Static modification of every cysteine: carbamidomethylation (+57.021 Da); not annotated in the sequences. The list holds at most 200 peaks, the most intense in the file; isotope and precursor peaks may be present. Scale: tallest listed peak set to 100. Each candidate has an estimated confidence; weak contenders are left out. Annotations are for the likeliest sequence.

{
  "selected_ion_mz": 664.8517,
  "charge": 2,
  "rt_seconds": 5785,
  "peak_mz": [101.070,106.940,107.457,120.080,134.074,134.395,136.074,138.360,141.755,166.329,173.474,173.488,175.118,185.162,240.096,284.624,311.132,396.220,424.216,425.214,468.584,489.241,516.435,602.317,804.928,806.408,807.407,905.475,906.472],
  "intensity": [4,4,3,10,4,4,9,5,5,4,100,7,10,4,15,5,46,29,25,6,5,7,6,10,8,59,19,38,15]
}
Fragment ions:
175.118,y1 +R
489.241,y4 +EAN
602.317,y5 +L
806.408,y7 +GF
905.475,y8 +V
240.096,b2 +[Gln->pyro-Glu]-QQ
311.132,b3 +A
424.216,b4 +I
396.220,a4
101.070,immonium Q
120.080,immonium F
807.407,y7 13C
906.472,y8 13C
Call: [Gln->pyro-Glu]-QQAIVGFLEANR
Conf.: 99%
Mods: cyclisation to pyroglutamate on the N-terminus
Molecular formula: C59H93N17O18
Theoretical neutral mass: 1327.6884 Da
Precursor error: +0.3 ppm
Bond coverage: 7 of 11
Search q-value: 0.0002
Protein: SH3 domain-binding glutamic acid-rich-like protein (ROHU_034661, A0A498LCP1)
Order not shown by the fragments: Q1-Q2, G6-F7, E9-N11

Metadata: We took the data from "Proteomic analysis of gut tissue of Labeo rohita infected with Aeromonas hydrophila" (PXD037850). The sample under study is from Labeo rohita. Experimental condition: material: intestine tissue; treatment: vehicle (PBS injection); time: 48 hours post infection. Digested with trypsin. Fragmentation by HCD; spectra measured on Orbitrap Fusion.